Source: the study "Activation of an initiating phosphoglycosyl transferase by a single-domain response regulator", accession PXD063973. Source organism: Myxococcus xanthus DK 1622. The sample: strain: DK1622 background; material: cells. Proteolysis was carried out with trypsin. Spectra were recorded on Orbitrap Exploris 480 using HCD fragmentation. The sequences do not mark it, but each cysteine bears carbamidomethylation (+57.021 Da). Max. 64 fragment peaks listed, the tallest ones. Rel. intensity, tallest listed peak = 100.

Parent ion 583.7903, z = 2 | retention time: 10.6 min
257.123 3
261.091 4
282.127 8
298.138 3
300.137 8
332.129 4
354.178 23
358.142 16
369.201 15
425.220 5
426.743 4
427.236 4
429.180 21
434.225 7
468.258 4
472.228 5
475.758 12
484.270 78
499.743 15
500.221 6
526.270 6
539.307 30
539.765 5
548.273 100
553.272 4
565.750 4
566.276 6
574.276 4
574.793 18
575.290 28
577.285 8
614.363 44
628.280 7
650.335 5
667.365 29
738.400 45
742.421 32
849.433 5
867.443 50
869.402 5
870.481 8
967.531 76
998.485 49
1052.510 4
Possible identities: {"APMEAQGLHGR": "99%"}
Mods: none
Explained intensity: 56%
Cleavages seen: 7 of 10
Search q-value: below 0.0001
Species: Myxococcus xanthus
Neutral mass: 1165.566 Da
Marked peaks: 369.201 = y3 | 539.307 = y5 | 667.365 = y6 | 738.400 = y7 | 867.443 = y8 | 434.225 = y8^2 | 998.485 = y9 | 499.743 = y9^2 | 548.273 = y10^2 | 300.137 = b3 | 429.180 = b4 | 500.221 = b5 | 628.280 = b6 | 650.335 = y6-17 | 849.433 = y8-18 | 425.220 = y8-18^2 | 539.765 = y10-17^2 | 282.127 = b3-18 | 574.793 = parent-18^2 | 257.123 = int. AQG | 261.091 = int. ME | 332.129 = int. MEA | 358.142 = int. PME
Apparently also in the isolation window: AQPQQPAATVR (2+), giving 553.272 = b5 | 614.363 = y6 | 742.421 = y7 | 870.481 = y8 | 967.531 = y9